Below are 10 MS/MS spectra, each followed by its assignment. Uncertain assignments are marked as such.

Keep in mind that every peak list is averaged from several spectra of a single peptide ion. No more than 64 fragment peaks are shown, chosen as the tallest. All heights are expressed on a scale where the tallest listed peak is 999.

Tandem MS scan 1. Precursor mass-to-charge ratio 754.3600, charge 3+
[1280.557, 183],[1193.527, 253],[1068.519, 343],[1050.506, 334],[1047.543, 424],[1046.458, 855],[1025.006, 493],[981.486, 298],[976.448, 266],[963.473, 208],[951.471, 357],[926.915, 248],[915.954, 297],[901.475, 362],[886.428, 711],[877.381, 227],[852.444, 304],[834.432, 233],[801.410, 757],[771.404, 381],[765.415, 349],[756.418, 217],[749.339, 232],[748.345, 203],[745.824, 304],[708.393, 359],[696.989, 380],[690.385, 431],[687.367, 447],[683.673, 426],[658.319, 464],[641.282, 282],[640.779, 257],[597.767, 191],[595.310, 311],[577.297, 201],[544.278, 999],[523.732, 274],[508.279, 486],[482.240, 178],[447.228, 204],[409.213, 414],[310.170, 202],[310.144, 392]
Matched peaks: 310.170 -> y2+ +YK | 447.228 -> y3+ +H | 544.278 -> y4+ +P | 658.319 -> y5+ +N | 771.404 -> y6+ +L | 886.428 -> y7+ +D | 1046.458 -> y8+ +C[Carbamidomethyl] | 523.732 -> y8++ | 1193.527 -> y9+ +F | 1280.557 -> y10+ +S | 640.779 -> y10++ | 877.381 -> y15++ | 926.915 -> y16++ +V | 696.989 -> y18+++ +HV | 310.144 -> b3+ +TAH | 409.213 -> b4+ +V | 508.279 -> b5+ +V | 595.310 -> b6+ +S | 708.393 -> b7+ +I | 765.415 -> b8+ +G | 852.444 -> b9+ +S | 981.486 -> b10+ +E | 1068.519 -> b11+ +S | 745.824 -> b14++ +FC[Carbamidomethyl]D | 976.448 -> b18++ | 577.297 -> b6-H2O+ | 690.385 -> b7-H2O+ | 834.432 -> b9-H2O+ | 963.473 -> b10-H2O+ | 482.240 -> b10-H2O++ | 1050.506 -> b11-H2O+ | 748.345 -> p-H2O+++ | 641.282 -> y10++ 13C
Best match: TAHVVSIGSESFC[Carbamidomethyl]DLNPHYK - high
Formula: C99H149N27O32S

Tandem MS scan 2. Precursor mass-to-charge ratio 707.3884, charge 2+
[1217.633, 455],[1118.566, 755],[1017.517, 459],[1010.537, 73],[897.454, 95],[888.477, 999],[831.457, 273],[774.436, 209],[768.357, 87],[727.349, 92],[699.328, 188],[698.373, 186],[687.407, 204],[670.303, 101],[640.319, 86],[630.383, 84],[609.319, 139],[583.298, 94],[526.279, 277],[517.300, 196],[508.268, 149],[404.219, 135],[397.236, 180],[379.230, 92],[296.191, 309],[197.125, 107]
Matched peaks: 404.219 -> y4+ | 517.300 -> y5+ +I | 630.383 -> y6+ +I | 687.407 -> y7+ +G | 774.436 -> y8+ +S | 831.457 -> y9+ +G | 888.477 -> y10+ +G | 1017.517 -> y11+ +E | 1118.566 -> y12+ +T | 1217.633 -> y13+ +V | 609.319 -> y13++ | 197.125 -> b2+ +PV | 296.191 -> b3+ +V | 397.236 -> b4+ +T | 526.279 -> b5+ +E | 583.298 -> b6+ +G | 640.319 -> b7+ +G | 727.349 -> b8+ +S | 897.454 -> b10+ +GI | 1010.537 -> b11+ +I | 379.230 -> b4-H2O+ | 508.268 -> b5-H2O+ | 698.373 -> p-H2O++
Best match: PVVTEGGSGIITAGR - high
Formula: C60H104N18O21

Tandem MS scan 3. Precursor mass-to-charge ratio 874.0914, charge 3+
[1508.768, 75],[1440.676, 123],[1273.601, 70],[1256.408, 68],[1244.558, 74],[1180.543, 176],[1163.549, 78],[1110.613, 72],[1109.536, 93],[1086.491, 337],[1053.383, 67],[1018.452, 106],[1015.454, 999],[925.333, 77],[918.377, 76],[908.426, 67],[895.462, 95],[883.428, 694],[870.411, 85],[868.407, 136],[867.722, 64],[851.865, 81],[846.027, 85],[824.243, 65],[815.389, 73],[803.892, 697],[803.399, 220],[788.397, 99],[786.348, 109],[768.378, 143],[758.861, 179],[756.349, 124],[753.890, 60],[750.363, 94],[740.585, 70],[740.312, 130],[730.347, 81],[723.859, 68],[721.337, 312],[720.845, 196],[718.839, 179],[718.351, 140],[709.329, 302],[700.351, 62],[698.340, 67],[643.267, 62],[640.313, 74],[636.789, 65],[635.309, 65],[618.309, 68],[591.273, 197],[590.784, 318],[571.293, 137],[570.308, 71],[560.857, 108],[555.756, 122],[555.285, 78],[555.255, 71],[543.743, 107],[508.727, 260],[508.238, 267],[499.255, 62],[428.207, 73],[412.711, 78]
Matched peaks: 918.377 -> y8+ | 1015.454 -> y9+ +P | 508.238 -> y9++ | 1086.491 -> y10+ +A | 543.743 -> y10++ | 636.789 -> y12++ +SV | 1440.676 -> y14+ +PA | 720.845 -> y14++ | 756.349 -> y15++ +A | 428.207 -> b4+ | 499.255 -> b5+ +A | 570.308 -> b6+ +A | 698.340 -> b7+ +Q | 883.428 -> b10+ +GGA | 1109.536 -> b12+ +PE | 555.255 -> b12++ | 1180.543 -> b13+ +A | 590.784 -> b13++ | 718.351 -> b16++ +PAS | 803.399 -> b18++ +VA | 1163.549 -> b13-NH3+ | 709.329 -> b16-H2O++ | 758.861 -> b17-H2O++ | 868.407 -> p-NH3+++ | 721.337 -> y14++ 13C
Best match: RAEAAAQGGAPEAPASVAPGDALEEER - fairly high
Formula: C108H174N34O42

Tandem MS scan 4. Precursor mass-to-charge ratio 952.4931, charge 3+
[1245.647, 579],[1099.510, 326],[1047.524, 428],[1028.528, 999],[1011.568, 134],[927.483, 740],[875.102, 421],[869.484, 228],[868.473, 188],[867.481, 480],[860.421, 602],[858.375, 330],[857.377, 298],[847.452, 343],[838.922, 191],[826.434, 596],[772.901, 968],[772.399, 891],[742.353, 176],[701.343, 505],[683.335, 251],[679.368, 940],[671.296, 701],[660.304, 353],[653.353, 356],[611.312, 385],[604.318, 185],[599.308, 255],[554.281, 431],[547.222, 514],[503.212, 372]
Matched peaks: 679.368 -> y7+ | 826.434 -> y8+ +F | 927.483 -> y9+ +T | 1028.528 -> y10+ +T | 772.399 -> y15++ | 867.481 -> b9+ | 554.281 -> int(PGNTIA) | 772.901 -> y15++ 13C | 868.473 -> b9+ 13C
Best match: TIPGNTIAVQADMPFTGLTTFGGAFLSK - low

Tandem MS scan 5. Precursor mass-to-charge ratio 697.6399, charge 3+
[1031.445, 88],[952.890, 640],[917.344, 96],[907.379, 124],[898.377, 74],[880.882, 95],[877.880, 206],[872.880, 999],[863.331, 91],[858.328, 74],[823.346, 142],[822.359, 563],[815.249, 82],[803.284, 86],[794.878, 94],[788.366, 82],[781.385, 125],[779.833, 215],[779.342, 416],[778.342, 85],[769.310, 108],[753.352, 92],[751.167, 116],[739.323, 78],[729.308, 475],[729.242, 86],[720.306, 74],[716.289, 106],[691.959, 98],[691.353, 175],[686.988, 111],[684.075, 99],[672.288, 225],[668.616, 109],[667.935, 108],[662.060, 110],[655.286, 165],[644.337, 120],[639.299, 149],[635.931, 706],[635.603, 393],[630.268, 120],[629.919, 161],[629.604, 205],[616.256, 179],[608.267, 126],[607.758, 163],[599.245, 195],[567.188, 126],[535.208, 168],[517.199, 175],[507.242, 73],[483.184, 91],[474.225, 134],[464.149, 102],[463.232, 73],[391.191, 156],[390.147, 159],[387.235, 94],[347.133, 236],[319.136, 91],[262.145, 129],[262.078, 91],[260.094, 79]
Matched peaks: 262.145 -> y2+ +SR | 474.225 -> y4+ +PD | 644.337 -> y6+ +GI | 781.385 -> y7+ +H | 391.191 -> y7++ | 607.758 -> y10++ +C[Carbamidomethyl]IC[Carbamidomethyl] | 672.288 -> y11++ +E | 729.308 -> y12++ +N | 822.359 -> y14++ +SV | 872.880 -> y15++ +T | 952.890 -> y16++ +C[Carbamidomethyl] | 635.603 -> y16+++ | 668.616 -> y17+++ +V | 347.133 -> b3+ +SVC[Carbamidomethyl] | 535.208 -> b5+ +TS | 599.245 -> y10-NH3++ | 720.306 -> y12-H2O++ | 517.199 -> b5-H2O+ | 616.256 -> b6-H2O+ | 319.136 -> a3+ | 691.959 -> p-NH3+++ | 262.078 -> int(C[Carbamidomethyl]T) | 608.267 -> y10++ 13C | 635.931 -> y16+++ 13C
Best match: SVC[Carbamidomethyl]TSVNEC[Carbamidomethyl]IC[Carbamidomethyl]HGIPDSR - high
Formula: C82H135N27O31S3

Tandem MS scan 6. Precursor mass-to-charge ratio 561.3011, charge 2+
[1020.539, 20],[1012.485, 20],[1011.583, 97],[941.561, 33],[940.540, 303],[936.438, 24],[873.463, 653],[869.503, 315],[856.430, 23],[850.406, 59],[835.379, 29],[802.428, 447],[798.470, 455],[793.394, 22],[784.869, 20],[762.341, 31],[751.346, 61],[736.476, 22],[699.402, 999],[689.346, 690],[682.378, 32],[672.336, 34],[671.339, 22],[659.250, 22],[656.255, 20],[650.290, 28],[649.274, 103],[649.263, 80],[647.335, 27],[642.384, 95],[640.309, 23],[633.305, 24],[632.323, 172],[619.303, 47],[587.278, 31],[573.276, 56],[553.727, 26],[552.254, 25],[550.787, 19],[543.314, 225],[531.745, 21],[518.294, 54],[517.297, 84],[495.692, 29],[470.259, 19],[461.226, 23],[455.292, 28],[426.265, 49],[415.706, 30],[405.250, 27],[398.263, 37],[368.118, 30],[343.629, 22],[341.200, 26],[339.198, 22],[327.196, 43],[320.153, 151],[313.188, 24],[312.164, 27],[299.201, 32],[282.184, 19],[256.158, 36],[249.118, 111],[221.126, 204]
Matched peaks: 517.297 -> y5+ | 632.323 -> y6+ +D | 689.346 -> y7+ +G | 802.428 -> y8+ +I | 873.463 -> y9+ +A | 1020.539 -> y10+ +F | 249.118 -> b2+ +TF | 320.153 -> b3+ +A | 671.339 -> y7-H2O+ | 856.430 -> y9-NH3+ | 587.278 -> b6-H2O+ | 221.126 -> a2+ | 256.158 -> int(AAL) | 518.294 -> y5+ 13C
Best match: TFAIGDSAALR - high
Formula: C49H80N14O16

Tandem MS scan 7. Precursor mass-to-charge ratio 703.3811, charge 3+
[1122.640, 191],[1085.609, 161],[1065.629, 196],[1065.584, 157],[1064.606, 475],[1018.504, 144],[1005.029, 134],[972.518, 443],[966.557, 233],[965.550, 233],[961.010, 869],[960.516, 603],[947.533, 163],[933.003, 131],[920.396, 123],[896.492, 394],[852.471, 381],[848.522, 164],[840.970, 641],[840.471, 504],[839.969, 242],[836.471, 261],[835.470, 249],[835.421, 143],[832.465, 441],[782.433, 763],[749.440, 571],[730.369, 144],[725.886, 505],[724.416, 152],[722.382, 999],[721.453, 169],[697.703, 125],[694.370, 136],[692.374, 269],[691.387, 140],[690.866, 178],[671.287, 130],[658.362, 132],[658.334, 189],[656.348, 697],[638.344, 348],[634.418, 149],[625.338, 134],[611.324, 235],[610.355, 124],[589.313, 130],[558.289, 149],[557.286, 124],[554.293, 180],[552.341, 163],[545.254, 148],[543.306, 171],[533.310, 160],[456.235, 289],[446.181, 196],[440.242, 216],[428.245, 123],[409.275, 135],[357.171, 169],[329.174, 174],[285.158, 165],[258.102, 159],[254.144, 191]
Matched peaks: 554.293 -> y4+ | 625.338 -> y5+ +A | 722.382 -> y6+ +P | 835.470 -> y7+ +L | 972.518 -> y8+ +H | 1085.609 -> y9+ +L | 543.306 -> y9++ | 725.886 -> y12++ +AFF | 782.433 -> y13++ +L | 896.492 -> y15++ +EV | 960.516 -> y17++ +GA | 446.181 -> b5+ | 545.254 -> b6+ +V | 658.334 -> b7+ +L | 697.703 -> p-NH3+++ | 258.102 -> int(GAE) | 357.171 -> int(GAEV) | 836.471 -> y7+ 13C | 961.010 -> y17++ 13C
Best match: TSGAEVLAFFLHLPAIHER - high
Formula: C98H150N26O26

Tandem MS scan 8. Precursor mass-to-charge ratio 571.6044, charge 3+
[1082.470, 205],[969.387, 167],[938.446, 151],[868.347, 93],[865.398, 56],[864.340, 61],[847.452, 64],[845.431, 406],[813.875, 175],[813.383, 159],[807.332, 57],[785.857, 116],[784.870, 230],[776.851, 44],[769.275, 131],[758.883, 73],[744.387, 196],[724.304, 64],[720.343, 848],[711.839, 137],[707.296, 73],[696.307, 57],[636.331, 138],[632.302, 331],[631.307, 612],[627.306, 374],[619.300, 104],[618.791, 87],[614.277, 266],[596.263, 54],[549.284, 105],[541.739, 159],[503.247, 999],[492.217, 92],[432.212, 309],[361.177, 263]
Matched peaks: 361.177 -> y3+ +ADR | 432.212 -> y4+ +A | 503.247 -> y5+ +A | 631.307 -> y6+ +Q | 744.387 -> y7+ +L | 845.431 -> y8+ +T | 627.306 -> y12++ | 720.343 -> y13++ +W | 784.870 -> y14++ +E | 813.383 -> y15++ +G | 769.275 -> b7+ | 868.347 -> b8+ +V | 969.387 -> b9+ +T | 1082.470 -> b10+ +L | 541.739 -> b10++ | 614.277 -> y6-NH3+ | 618.791 -> y12-NH3++ | 711.839 -> y13-NH3++ | 619.300 -> y12-NH3++ 13C | 632.302 -> y6+ 13C | 813.875 -> y15++ 13C
Best match: SGEWGDHVTLQAAADR - high
Formula: C72H109N23O26

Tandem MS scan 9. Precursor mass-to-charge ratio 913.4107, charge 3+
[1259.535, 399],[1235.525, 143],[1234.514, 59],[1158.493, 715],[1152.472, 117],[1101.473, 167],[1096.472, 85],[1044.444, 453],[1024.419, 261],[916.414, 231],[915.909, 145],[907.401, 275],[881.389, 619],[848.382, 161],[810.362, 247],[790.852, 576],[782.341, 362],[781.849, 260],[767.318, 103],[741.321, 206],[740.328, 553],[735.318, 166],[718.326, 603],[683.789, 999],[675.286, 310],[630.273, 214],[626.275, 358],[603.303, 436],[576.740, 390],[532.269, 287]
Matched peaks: 532.269 -> y5+ | 603.303 -> y6+ +A | 718.326 -> y7+ +D | 881.389 -> y8+ +Y | 1044.444 -> y9+ +Y | 1101.473 -> y10+ +G | 1158.493 -> y11+ +G | 1259.535 -> y12+ +T | 630.273 -> y12++ | 767.318 -> b7+ | 1024.419 -> b10+ +GAE | 1152.472 -> b12+ +AG | 576.740 -> b12++ | 626.275 -> b13++ +V | 683.789 -> b14++ +D | 740.328 -> b15++ +L | 790.852 -> b16++ +T | 735.318 -> y14-H2O++ | 1234.514 -> b13-NH3+ | 781.849 -> b16-H2O++ | 782.341 -> b16-NH3++ | 810.362 -> b17-H2O++ | 907.401 -> p-H2O+++
Best match: QDSAIHDGAEAGVDLTGGYYDAGDNVK - high
Formula: C115H172N32O46

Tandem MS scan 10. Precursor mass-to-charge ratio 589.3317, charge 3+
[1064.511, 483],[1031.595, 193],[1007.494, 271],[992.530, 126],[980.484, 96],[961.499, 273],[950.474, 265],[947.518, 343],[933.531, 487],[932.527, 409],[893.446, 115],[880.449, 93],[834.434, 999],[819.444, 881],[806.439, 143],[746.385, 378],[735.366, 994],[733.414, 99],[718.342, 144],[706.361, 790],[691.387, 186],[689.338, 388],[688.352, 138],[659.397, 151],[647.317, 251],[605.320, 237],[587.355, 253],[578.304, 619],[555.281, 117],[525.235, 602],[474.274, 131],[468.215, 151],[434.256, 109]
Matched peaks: 434.256 -> y4+ | 578.304 -> y6+ +GS | 706.361 -> y7+ +Q | 819.444 -> y8+ +I | 932.527 -> y9+ +I | 1031.595 -> y10+ +V | 468.215 -> b5+ | 525.235 -> b6+ +G | 735.366 -> b8+ +PI | 834.434 -> b9+ +V | 947.518 -> b10+ +I | 688.352 -> y7-H2O+ | 689.338 -> y7-NH3+ | 806.439 -> a9+
Best match: SHGSVGPIVIIQGSSTVK - fairly high
Formula: C77H132N22O25

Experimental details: Sample from Zea mays. Fragmentation: CID.